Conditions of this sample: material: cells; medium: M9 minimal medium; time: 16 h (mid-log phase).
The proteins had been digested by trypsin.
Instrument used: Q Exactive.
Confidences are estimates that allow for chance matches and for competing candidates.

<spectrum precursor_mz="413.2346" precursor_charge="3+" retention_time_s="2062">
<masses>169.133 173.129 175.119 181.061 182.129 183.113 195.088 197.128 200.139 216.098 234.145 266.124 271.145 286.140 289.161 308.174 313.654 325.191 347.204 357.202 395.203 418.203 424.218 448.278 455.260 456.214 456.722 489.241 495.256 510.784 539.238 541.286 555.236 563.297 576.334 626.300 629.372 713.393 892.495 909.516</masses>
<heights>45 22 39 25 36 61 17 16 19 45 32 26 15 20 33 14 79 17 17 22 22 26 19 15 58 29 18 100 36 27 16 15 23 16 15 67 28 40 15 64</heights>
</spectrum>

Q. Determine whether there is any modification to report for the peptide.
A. No, none.

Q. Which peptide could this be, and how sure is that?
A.
#1 ISQPVHQTLSK [0.99]

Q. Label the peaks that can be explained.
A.
y8: 909.516
b2-H2O: 183.113
y8^2+: 455.260
y6: 713.393
y2: 234.145
y9-NH3^2+: 510.784
a2: 173.129
y6^2+: 357.202
internal PVHQT: 563.297
y5: 576.334
y4: 448.278
y8-NH3: 892.495
Likely co-fragmented peptide: HGIC(+57.02)AM(+15.99)C(+57.02)YGR [z=3] - y1 175.119, b2 195.088, b3 308.174, y3 395.203, b5 539.238, y4 555.236